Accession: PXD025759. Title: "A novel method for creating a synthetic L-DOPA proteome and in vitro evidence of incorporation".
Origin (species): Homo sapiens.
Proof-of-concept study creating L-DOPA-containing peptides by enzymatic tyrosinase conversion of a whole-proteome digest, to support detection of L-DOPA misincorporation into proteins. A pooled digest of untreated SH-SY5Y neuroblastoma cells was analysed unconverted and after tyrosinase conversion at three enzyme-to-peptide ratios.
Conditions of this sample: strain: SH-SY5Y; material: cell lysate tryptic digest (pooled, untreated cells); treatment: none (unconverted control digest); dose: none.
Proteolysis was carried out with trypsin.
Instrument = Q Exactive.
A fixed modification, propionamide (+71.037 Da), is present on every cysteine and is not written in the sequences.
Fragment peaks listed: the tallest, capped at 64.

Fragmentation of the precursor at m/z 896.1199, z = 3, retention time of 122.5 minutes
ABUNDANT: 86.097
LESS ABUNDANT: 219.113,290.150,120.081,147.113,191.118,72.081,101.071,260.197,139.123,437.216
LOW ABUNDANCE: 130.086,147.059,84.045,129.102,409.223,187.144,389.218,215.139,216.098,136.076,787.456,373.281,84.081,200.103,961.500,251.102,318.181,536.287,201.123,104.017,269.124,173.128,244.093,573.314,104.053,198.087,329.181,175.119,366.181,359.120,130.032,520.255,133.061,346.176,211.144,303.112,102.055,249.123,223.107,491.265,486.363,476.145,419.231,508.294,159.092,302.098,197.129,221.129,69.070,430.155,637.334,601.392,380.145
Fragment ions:
immonium V 72.08
immonium E-H2O 84.05
immonium K-NH3 84.08
immonium L/I 86.10
immonium Q 101.07
immonium E 102.06
immonium F 120.08
y1-H2O 129.10
y1-NH3 130.09
y1 147.11
internal VT-CO 173.13
y3^2+ 187.14
a2 191.12
internal QS-H2O 198.09
internal AQ 200.10
internal VT 201.12
internal QS 216.10
b2 219.11
internal TF-CO 221.13
internal DQ 244.09
internal TF 249.12
y2 260.20
b3 290.15
internal ADD 302.10
internal AFV 318.18
internal QSL 329.18
internal DDQ 359.12
internal FAF 366.18
y3 373.28
a4 409.22
internal AFVT 419.23
internal ADDQ 430.16
b4 437.22
internal CGED 476.15
y4 486.36
a5 508.29
b5 536.29
y5 601.39
b6 637.33
y7 787.46
y8 961.50
Suggested sequence: AFAFVTFADDQIAQSLCGEDLIIK, high, 99%
Modified residues: only the fixed ones
Elemental formula: C122H188N28O38S
Error: +0.7 ppm
Matched intensity: 81%
Bond coverage: 12 of 23